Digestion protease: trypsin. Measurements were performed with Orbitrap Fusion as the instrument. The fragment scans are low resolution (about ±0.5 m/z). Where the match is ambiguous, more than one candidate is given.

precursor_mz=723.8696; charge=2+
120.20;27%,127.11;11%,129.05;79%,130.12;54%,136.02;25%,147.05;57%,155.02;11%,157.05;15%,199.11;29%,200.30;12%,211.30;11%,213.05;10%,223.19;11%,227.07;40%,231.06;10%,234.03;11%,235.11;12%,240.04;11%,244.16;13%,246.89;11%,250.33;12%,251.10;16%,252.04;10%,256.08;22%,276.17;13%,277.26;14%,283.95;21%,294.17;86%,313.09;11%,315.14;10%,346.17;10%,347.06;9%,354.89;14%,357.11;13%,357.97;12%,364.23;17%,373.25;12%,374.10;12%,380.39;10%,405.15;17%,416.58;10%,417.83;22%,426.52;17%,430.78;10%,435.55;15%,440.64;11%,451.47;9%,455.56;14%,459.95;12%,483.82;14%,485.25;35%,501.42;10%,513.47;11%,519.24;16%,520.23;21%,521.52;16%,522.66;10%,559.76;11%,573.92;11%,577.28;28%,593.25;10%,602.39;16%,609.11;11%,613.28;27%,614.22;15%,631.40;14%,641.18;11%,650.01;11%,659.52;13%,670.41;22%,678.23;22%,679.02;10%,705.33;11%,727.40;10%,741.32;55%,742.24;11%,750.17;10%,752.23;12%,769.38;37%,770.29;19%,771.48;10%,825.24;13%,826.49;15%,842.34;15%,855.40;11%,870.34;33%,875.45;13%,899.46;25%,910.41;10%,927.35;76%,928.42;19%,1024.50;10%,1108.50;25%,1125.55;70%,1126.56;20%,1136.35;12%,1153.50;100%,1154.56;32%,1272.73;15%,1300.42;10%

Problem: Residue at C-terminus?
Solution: That is lysine (K).

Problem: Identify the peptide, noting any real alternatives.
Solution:
  RAQEQGVTGPEFK (99%)

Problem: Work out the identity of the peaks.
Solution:
m/z 1153.50: b11
m/z 294.17: y2
m/z 129.05: a1
m/z 927.35: b9
m/z 147.05: y1
m/z 769.38: b7
m/z 485.25: b4
m/z 870.34: b8
m/z 1154.56: b11 13C
m/z 577.28: y5
m/z 613.28: b5
m/z 120.20: Imm-F
m/z 417.83: y8^2
m/z 678.23: y6
m/z 520.23: y4
m/z 770.29: b7 13C
m/z 928.42: b9 13C
m/z 405.15: y3-H2O
m/z 614.22: b5 13C
m/z 276.17: y2-H2O
m/z 1024.50: b10
m/z 910.41: b9-NH3

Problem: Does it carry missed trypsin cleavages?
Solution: The missed-cleavage count is 1, with no cut after R1.

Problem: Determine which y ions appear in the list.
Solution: y1, y2, y4, y5, y6 and y8.

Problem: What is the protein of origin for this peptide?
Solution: Kinesin-like protein KIF21B (Kif21b, F1M5N7), residues 130 to 142.